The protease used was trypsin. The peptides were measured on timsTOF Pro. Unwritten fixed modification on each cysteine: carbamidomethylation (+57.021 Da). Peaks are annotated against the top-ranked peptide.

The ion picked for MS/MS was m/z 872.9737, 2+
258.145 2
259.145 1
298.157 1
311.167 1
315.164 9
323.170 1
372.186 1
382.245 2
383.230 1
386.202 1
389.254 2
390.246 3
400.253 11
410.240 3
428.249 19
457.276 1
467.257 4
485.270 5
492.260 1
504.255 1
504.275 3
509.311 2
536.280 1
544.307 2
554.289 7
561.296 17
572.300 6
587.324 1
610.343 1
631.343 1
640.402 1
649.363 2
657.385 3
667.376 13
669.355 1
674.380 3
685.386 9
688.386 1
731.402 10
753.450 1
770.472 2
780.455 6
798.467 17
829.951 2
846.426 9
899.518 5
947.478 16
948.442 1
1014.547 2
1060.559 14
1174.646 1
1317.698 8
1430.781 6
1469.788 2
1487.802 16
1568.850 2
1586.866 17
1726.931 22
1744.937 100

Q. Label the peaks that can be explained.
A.
b3: 258.145
b4: 315.164
y3: 389.254
a5: 400.253
b5-H2O: 410.240
b5: 428.249
a6: 457.276
b6-H2O: 467.257
b6: 485.270
y4: 504.275
a7: 544.307
b7-H2O: 554.289
y5: 561.296
b7: 572.300
y11^2: 587.324
b8-H2O: 667.376
y6: 674.380
b8: 685.386
y7: 731.402
a9: 770.472
b9-H2O: 780.455
b9: 798.467
y8: 846.426
b10: 899.518
y9: 947.478
b11: 1014.547
y10: 1060.559
y13: 1317.698
y14: 1430.781
y15-H2O: 1469.788
y15: 1487.802
y16-H2O: 1568.850
y16: 1586.866
p: 1744.937

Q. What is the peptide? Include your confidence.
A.
* SAVGIGSLLTDGIGDTLR (very high, 99%)